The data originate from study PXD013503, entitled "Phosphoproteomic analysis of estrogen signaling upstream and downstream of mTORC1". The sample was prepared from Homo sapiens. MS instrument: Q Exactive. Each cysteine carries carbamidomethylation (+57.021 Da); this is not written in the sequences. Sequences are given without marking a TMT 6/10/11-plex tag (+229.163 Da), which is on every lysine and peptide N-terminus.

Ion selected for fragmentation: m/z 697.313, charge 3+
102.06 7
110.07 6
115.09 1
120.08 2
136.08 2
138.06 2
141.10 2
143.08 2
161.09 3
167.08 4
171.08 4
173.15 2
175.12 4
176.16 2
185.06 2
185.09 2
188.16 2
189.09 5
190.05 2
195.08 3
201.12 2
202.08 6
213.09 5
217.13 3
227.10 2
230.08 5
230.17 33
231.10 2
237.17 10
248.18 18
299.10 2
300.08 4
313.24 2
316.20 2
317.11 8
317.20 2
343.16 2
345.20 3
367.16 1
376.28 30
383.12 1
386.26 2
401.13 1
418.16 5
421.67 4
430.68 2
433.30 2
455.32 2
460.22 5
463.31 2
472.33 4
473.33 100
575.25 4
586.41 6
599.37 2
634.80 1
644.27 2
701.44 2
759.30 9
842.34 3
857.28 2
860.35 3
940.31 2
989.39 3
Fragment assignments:
102.06,Imm-E
161.09,int(TS-CO)
171.08,int(TS-H2O)
189.09,int(TS)
202.08,int(SN)
213.09,int(TE-H2O)
230.08,int(ND)
230.17,intact tag
231.10,int(TE)
237.17,y2²⁺
299.10,int(SND-H2O)
317.11,int(SND)
317.20,a1
343.16,int(NDL)
345.20,b1
376.28,y1
418.16,int(TSND)
455.32,y2-H2O
460.22,b2
473.33,y2
575.25,b3
586.41,y3
644.27,b4-H3PO4
701.44,y4
759.30,b5-H3PO4
857.28,b5
860.35,b6-H3PO4
940.31,b6-H2O
989.39,b7-H3PO4
Shortlist:
1. DDDS[Phospho]DTETSNDLPK: very strong
Protein match: Zinc finger protein 639 (ZNF639, Q9UID6) | Observed mass: 2088.917 Da